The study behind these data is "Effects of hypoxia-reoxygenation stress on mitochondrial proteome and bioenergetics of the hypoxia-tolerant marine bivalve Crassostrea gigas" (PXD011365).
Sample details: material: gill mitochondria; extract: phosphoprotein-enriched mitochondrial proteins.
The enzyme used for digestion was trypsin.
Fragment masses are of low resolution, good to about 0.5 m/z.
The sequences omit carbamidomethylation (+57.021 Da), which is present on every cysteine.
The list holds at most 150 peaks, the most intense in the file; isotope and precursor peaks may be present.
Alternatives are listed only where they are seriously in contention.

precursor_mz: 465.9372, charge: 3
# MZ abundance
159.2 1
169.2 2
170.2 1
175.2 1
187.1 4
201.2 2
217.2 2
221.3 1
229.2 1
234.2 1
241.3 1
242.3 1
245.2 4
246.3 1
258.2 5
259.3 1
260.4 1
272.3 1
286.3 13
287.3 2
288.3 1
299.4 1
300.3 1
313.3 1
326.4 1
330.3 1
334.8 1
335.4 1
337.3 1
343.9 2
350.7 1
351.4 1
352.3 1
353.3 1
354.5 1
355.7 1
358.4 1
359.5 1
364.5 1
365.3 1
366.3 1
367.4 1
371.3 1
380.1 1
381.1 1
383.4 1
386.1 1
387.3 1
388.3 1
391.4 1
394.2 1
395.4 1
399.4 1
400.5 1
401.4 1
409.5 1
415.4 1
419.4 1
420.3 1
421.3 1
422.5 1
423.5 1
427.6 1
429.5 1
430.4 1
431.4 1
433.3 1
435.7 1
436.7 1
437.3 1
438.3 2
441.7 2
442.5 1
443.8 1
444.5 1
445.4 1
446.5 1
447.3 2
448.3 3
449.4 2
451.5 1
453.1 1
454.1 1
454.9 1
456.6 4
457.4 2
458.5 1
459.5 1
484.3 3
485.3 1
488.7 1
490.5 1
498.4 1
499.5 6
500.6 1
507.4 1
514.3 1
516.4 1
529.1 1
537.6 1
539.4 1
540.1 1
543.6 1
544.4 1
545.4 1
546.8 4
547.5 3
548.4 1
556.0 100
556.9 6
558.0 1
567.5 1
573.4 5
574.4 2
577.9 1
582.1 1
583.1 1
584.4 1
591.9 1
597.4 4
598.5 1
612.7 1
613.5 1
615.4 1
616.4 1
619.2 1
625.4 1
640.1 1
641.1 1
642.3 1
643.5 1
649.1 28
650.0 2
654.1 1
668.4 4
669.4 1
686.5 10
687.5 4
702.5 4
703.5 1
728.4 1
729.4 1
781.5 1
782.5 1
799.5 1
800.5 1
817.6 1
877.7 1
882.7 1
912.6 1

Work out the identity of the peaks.
484.3 y4, 668.4 y6 +AI, 499.5 y9²⁺ +DTL, 556.0 y10²⁺ +I, 649.1 y11²⁺ +W, 286.3 b2 +VW, 217.2 y2-NH3, 258.2 a2, 485.3 y4 iso1, 669.4 y6 iso1

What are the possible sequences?
VWIDTLAILHSK
Chance of being right: 99%

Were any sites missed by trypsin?
There are none.

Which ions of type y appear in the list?
y4, y6, y9, y10 and y11.